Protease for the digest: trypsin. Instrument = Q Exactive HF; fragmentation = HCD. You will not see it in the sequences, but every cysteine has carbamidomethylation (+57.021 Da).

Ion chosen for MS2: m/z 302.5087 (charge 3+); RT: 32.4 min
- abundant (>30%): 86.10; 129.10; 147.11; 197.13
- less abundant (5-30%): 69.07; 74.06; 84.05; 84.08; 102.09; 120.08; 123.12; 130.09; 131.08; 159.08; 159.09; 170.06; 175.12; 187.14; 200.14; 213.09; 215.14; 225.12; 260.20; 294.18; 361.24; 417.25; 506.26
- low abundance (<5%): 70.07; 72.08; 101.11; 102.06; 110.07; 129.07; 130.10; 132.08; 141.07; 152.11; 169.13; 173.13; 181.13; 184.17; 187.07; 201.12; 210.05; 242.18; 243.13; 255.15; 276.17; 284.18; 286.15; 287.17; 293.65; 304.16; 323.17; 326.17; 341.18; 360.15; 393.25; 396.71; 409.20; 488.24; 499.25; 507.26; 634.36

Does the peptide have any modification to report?
Nope.

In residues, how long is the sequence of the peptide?
Residues: 8.

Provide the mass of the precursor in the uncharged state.
In daltons, 904.504, from (m/z − 1.00728) × 3.

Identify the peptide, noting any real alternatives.
ISAKPDFK (confidence 99%)

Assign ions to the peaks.
86.10 imm(L/I)
129.10 y(1)-H2O
147.11 y(1)
130.09 y(1)-NH3
84.08 imm(K-NH3)
294.18 y(2)
506.26 y(4)
74.06 y(1)(2+)
120.08 imm(F)
130.10 y(1)-H2O+i
634.36 y(5)
409.20 y(3)
173.13 a(2)
396.71 y(7)(2+)
101.11 imm(K)
70.07 imm(P)
488.24 y(4)-H2O
201.12 b(2)